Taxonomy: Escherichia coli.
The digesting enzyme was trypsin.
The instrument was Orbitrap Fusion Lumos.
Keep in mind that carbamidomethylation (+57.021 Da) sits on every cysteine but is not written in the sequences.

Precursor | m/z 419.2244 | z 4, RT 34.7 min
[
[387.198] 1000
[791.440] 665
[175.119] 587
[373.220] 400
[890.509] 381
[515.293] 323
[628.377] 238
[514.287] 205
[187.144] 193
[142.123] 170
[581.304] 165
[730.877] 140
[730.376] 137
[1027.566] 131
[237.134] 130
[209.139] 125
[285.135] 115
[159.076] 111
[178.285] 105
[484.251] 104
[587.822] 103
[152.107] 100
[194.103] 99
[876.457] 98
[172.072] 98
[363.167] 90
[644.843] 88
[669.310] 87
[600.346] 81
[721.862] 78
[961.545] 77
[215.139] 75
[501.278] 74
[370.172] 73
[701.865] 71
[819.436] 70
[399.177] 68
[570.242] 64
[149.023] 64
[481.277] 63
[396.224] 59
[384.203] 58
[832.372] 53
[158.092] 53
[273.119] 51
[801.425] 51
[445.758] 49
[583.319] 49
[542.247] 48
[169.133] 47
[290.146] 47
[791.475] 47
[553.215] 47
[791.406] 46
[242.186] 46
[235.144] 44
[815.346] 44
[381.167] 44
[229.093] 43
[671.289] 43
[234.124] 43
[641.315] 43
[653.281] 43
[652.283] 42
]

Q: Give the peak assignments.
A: 175.12: y1 +R, 290.15: y2 +D, 387.20: y3 +P, 194.10: y3^2+, 515.29: y4 +K, 628.38: y5 +L, 791.44: y6 +Y, 396.22: y6^2+, 890.51: y7 +V, 445.76: y7^2+, 1027.57: y8 +H, 514.29: y8^2+, 587.82: y9^2+ +F, 644.84: y10^2+ +N, 701.87: y11^2+ +N, 730.38: y12^2+ +G, 215.14: b2 +LT, 158.09: y1-NH3, 273.12: y2-NH3, 370.17: y3-NH3, 721.86: y12-NH3^2+, 187.14: a2, 159.08: internal TG, 172.07: internal GN, 209.14: internal HV-CO, 229.09: internal NN, 237.13: internal HV, 242.19: internal LK, 285.14: internal FH, 384.20: internal FHV, 399.18: internal NFH, 730.88: y12^2+ M+1

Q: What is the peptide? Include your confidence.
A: LTGNNFHVYLKPDR, probability 0.99